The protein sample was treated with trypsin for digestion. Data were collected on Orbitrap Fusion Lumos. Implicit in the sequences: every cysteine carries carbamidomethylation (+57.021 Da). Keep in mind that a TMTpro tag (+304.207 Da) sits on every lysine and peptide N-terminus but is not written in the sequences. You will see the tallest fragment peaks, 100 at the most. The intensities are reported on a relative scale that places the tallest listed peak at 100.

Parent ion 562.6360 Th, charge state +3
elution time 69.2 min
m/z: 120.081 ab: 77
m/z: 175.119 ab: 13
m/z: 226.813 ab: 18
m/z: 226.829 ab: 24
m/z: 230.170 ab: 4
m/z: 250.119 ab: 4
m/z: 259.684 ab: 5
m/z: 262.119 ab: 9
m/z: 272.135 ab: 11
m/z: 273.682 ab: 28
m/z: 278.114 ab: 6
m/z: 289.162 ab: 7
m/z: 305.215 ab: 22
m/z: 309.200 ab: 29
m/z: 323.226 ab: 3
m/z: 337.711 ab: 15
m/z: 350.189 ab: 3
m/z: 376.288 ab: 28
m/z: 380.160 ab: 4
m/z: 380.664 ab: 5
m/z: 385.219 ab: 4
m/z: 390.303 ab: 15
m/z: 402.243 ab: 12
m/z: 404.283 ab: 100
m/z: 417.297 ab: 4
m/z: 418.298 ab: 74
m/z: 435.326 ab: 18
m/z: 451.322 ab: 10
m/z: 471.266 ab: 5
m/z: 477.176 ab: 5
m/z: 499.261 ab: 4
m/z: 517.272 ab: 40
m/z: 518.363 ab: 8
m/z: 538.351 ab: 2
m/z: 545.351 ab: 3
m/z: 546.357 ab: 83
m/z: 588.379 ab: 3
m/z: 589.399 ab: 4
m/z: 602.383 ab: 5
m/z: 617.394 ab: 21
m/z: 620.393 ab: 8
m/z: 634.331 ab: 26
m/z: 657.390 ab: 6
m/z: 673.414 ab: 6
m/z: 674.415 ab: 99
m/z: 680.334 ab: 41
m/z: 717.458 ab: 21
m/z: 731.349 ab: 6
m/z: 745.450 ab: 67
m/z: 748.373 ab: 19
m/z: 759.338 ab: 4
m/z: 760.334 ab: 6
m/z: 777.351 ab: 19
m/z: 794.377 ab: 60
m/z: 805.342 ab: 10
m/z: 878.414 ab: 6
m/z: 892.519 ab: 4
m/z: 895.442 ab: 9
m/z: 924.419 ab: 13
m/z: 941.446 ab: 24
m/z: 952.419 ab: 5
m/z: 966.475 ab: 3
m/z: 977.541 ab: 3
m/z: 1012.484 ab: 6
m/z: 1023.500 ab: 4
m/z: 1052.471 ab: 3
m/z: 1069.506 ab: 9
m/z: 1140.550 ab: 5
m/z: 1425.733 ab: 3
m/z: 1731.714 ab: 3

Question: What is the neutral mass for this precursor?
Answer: Taking the proton mass 1.00728 off the m/z and then multiplying by 3 gives 1684.886 Da.

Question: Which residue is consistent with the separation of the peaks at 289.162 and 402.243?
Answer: The observed gap, 113.081, agrees with the residue mass of leucine or isoleucine (L/I), 113.084.

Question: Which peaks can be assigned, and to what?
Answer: F immonium (120.081); y1 (175.119); int(NY-CO) (250.119); int(FN) (262.119); y2-NH3 (272.135); int(NY) (278.114); y2 (289.162); cleaved tag (305.215); y3-NH3 (385.219); a1 (390.303); y3 (402.243); b1 (418.298); y4-H2O (499.261); y4 (517.272); a2 (518.363); b2 (546.357); a3 (589.399); b3 (617.394); b4-NH3 (657.390); b4 (674.415); y5 (680.334); a5 (717.458); b5 (745.450); y6-NH3 (777.351); y6 (794.377); b6 (892.519); y7-NH3 (924.419); y7 (941.446); y8 (1012.484); y9-NH3 (1052.471); y9 (1069.506); y10 (1140.550)

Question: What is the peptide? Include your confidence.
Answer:
* LQAGAFNYS[Formyl]LNR (90%)

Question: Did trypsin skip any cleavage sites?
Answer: Zero missed sites.

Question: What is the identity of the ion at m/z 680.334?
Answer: The ion observed at m/z 680.334 is y5. It represents the last 5 residues (YSLNR), charge 1+.

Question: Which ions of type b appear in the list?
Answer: b1, b2, b3, b4, b5 and b6.

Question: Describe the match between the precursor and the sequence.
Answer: Calculation gives m/z 562.6359, hence an error of +0.2 ppm.